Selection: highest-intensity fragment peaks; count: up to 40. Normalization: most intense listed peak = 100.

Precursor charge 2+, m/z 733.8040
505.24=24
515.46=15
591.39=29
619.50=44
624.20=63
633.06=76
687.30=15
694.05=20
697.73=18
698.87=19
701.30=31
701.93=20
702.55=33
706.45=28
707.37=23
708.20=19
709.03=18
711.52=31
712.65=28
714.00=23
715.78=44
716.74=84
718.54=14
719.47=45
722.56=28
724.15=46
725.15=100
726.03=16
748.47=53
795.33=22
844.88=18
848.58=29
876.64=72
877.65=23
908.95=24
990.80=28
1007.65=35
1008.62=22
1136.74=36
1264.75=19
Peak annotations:
y4: 505.24
y5 +N: 619.50
y6 +E: 748.47
y7 +Q: 876.64
y8 +M: 1007.65
y9 +E: 1136.74
y10 +Q: 1264.75
y10 2+: 633.06
b5: 591.39
b6 +Q: 719.47
b7 +E: 848.58
prec-H2O 2+: 725.15
y7 isotope: 877.65
y8 isotope: 1008.62
Shortlist:
#1 AMQEMQENNTDR - 0.99
Share of listed intensity explained: 45%
Observed mass: 1465.593 Da
Order taken from the database: A1-M2, N9-R12

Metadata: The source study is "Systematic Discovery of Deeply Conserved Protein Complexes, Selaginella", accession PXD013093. The sample was prepared from Selaginella moellendorffii. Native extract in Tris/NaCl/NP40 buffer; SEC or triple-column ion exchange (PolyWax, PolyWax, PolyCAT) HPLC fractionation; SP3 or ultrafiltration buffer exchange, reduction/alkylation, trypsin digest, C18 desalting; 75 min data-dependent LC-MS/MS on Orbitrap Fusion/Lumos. Conditions of this sample: run type: fraction series; material: green tissue; extract: native protein extract, size exclusion chromatography; fraction: SEC fraction 04. Protease: trypsin. The experiment used Orbitrap Fusion Lumos as its mass spectrometer. Fragments were measured at unit resolution, so match them within 0.5 m/z.